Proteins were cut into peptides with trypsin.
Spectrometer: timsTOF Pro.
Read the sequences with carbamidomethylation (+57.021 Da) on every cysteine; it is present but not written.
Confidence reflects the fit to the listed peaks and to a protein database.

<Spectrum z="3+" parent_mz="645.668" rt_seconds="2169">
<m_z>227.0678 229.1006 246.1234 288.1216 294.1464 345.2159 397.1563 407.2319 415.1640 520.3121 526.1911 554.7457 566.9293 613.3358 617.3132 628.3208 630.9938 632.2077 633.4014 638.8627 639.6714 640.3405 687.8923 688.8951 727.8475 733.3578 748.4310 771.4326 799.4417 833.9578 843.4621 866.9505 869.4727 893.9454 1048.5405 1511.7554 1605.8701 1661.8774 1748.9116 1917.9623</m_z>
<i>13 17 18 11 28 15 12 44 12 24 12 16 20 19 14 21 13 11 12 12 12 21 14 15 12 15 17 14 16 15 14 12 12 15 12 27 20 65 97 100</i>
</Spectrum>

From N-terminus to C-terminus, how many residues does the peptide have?
17 residues.

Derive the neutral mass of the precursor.
1933.982 Da, calculated as (m/z − 1.00728) × 3.

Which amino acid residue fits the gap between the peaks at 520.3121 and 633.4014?
Peak-to-peak difference 113.0893; matches leucine or isoleucine (L/I), residue mass 113.0841.

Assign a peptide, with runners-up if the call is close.
1. WSGTEVKVDGQDLLIM(ox)K, 0.99

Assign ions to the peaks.
246.12: a2
288.12: GTE internal
294.15: y2
407.23: y3
520.31: y4
633.40: y5
639.67: prec-H2O+++
687.89: y12++
748.43: y6
1048.54: y9
1511.76: b14-NH3
1661.88: y15
1748.91: y16

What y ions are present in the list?
y2, y3, y4, y5, y6, y9, y12, y15 and y16.

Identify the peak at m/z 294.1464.
The signal at m/z 294.1464 corresponds to y2, namely the last 2 residues (MK), charge 1+.

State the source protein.
Co-chaperonin GroES (groES, B8H164), residues 70 to 86.

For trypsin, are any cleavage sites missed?
Total missed: 1 (after K7).